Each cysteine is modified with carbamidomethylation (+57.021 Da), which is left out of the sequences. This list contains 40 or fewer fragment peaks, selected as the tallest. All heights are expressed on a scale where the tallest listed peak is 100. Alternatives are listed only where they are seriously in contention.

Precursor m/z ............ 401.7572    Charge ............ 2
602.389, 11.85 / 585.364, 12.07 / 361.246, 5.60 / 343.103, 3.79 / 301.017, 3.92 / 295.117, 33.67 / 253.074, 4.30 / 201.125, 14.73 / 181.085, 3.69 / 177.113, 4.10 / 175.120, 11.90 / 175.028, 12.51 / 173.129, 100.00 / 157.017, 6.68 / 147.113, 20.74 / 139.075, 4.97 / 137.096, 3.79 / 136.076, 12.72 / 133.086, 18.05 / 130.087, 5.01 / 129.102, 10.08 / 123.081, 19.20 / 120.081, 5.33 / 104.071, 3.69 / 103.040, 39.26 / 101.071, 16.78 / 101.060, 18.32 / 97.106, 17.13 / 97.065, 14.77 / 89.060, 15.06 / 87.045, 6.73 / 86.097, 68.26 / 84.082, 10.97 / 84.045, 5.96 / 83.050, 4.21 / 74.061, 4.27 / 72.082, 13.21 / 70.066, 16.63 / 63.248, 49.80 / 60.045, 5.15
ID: not identified

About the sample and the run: The sample was digested using trypsin. Acquired on Q Exactive Plus with HCD.